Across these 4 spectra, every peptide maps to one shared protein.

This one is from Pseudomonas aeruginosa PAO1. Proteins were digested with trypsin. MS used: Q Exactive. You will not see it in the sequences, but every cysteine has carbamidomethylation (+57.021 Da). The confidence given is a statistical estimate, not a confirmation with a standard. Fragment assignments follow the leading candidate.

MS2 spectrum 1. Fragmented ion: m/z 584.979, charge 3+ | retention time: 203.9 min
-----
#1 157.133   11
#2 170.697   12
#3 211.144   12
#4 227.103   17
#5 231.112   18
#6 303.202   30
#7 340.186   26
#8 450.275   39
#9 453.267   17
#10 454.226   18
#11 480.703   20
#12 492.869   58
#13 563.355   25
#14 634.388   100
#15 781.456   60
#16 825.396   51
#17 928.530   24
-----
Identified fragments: 211.144 -> b2+ | 227.103 -> PE internal | 303.202 -> y3+ | 340.186 -> b3+ | 450.275 -> y4+ | 453.267 -> b4+ | 454.226 -> PELN internal | 563.355 -> y5+ | 634.388 -> y6+ | 781.456 -> y7+ | 825.396 -> b7+ | 928.530 -> y8+
Candidates, best first:
1. LPELNEEFFALFGVK, 99%

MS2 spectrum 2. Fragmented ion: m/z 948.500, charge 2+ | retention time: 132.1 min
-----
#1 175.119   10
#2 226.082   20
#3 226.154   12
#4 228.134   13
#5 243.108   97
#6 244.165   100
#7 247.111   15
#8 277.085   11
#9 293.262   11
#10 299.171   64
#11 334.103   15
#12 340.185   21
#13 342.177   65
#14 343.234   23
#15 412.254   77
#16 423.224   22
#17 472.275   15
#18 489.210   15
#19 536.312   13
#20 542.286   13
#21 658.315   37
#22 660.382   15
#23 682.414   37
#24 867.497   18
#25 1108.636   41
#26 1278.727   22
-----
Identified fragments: 226.082 -> b2-NH3+ | 226.154 -> y2-H2O+ | 228.134 -> QV internal | 243.108 -> b2+ | 244.165 -> y2+ | 247.111 -> VM[Oxidation] internal | 277.085 -> M[Oxidation]E internal | 334.103 -> M[Oxidation]EG internal | 340.185 -> PIE internal | 342.177 -> b3+ | 343.234 -> y3+ | 412.254 -> GLLQ internal | 472.275 -> y4+ | 489.210 -> b4+ | 682.414 -> y6+ | 867.497 -> y8+ | 1108.636 -> y10+ | 1278.727 -> y12+
Candidates, best first:
1. NQVM[Oxidation]EGLLQANPIEVPK, 99%

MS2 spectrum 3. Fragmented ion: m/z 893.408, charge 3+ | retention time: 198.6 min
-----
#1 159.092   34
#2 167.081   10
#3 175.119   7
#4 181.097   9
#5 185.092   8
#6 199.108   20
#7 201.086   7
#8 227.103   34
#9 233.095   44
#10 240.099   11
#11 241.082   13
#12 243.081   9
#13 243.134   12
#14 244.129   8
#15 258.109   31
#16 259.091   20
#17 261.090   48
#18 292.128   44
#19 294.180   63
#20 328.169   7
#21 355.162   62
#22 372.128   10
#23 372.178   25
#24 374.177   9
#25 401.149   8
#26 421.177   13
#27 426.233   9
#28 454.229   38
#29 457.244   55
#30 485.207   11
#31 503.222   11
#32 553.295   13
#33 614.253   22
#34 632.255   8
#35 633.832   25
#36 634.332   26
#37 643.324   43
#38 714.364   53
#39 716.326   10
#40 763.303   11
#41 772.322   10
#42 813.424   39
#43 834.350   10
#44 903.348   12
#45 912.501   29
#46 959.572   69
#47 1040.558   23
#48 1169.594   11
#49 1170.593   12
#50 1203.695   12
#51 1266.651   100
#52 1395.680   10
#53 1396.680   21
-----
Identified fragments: 159.092 -> Imm-W | 199.108 -> EP-CO internal | 227.103 -> EP internal | 233.095 -> a2+ | 240.099 -> QE-H2O internal | 241.082 -> EE-H2O internal | 243.081 -> b2-H2O+ | 243.134 -> IE internal | 258.109 -> QE internal | 259.091 -> EE internal | 261.090 -> b2+ | 292.128 -> YQ internal | 294.180 -> y2+ | 355.162 -> QEP internal | 372.178 -> IEE internal | 374.177 -> b3+ | 454.229 -> PEQV internal | 457.244 -> y3+ | 485.207 -> b4-H2O+ | 503.222 -> b4+ | 553.295 -> PEQVV internal | 614.253 -> b5-H2O+ | 632.255 -> b5+ | 633.832 -> y10++ | 634.332 -> y10++ M+1 | 643.324 -> y4+ | 714.364 -> y5+ | 763.303 -> b6+ | 813.424 -> y6+ | 834.350 -> b7+ | 903.348 -> b8-H2O+ | 912.501 -> y7+ | 1040.558 -> y8+ | 1169.594 -> y9+ | 1170.593 -> y9+ M+1 | 1266.651 -> y10+ | 1395.680 -> y11+
Candidates, best first:
1. EMIEEMASAYQEPEQVVAWYFK, 99%

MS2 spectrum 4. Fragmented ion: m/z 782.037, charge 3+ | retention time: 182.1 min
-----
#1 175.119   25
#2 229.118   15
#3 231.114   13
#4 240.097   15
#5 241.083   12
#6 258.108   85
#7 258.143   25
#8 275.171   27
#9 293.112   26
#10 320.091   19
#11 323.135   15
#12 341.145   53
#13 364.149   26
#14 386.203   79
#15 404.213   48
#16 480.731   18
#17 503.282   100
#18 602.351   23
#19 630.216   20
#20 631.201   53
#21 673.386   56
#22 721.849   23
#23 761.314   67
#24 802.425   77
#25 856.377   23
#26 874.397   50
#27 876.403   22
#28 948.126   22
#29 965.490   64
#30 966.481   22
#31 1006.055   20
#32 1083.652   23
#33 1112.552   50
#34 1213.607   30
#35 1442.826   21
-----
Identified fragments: 229.118 -> DL internal | 240.097 -> b2-H2O+ | 241.083 -> b2-NH3+ | 258.108 -> b2+ | 258.143 -> y2-NH3+ | 275.171 -> y2+ | 293.112 -> YE internal | 320.091 -> M[Oxidation]GD internal | 364.149 -> YEA internal | 386.203 -> y3-H2O+ | 404.213 -> y3+ | 503.282 -> y4+ | 602.351 -> y5+ | 630.216 -> b6-H2O+ | 631.201 -> b6-NH3+ | 673.386 -> y6+ | 761.314 -> b7+ | 802.425 -> y7+ | 856.377 -> b8-H2O+ | 874.397 -> b8+ | 965.490 -> y8+ | 1112.552 -> y9+ | 1213.607 -> y10+
Candidates, best first:
1. QEAM[Oxidation]GDLIQETFYEAVVEQK, 99%

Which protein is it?
Trigger factor (tig, Q9I2U2).

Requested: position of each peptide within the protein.
QEAMGDLIQETFYEAVVEQK (64-83), LPELNEEFFALFGVK (245-259), NQVMEGLLQANPIEVPK (288-304), EMIEEMASAYQEPEQVVAWYFK (368-389).

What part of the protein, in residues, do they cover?
The peptides cover 74 of the 436 residues, i.e. 17%.